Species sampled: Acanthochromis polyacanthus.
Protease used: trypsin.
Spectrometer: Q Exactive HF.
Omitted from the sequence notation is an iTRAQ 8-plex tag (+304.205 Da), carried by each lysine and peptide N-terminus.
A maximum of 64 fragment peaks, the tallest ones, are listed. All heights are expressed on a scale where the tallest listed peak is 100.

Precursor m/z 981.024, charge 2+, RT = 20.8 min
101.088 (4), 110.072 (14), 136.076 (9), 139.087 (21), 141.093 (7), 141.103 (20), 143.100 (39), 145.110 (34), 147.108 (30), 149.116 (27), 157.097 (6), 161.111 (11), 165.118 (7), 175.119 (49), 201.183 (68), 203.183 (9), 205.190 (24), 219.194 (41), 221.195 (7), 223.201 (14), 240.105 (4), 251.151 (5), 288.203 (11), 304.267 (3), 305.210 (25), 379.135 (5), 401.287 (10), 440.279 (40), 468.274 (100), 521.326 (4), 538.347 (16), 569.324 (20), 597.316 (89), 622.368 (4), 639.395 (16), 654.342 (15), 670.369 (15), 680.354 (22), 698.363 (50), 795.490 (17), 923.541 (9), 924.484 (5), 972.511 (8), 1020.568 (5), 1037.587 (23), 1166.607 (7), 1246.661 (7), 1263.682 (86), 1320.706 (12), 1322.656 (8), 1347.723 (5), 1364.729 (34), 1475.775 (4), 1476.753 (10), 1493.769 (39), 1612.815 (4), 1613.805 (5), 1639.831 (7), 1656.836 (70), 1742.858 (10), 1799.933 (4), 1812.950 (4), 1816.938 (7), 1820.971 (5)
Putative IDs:
#1 YETPENQGVTHLLR (almost certain)
Mods: only the fixed ones
Elemental formula: C79[13C]7H137N24[15N]O27
Monoisotopic mass: 1960.0321 Da
Share of listed intensity explained: 58%
Backbone bonds with an ion: 11 of 13
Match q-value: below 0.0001
Protein: Ubiquinol-cytochrome c reductase core protein 2b (A0A3Q1GZ43)
Residues: 66-79
Order not fixed by the main ion series: P4-E5, G8-V9
Fragment ions: b1 = 468.274, b2 = 597.316, y11 = 1263.682, b3 = 698.363, y1 = 175.119, a1 = 440.279, y13 = 1493.769, y12 = 1364.729, cleaved tag = 305.210, y9 = 1037.587, b3-18 = 680.354, a2 = 569.324, y7 = 795.490, y5 = 639.395, y4 = 538.347, a3 = 670.369, imm(H) = 110.072, y2 = 288.203, y3 = 401.287, y13-17 = 1476.753, y8 = 923.541, imm(Y) = 136.076, b9 = 1322.656, precursor-17^2+ = 972.511, y11-17 = 1246.661, int(GV) = 157.097, int(HL) = 251.151, y9-17 = 1020.568, y13-18 = 1475.775, y5-17 = 622.368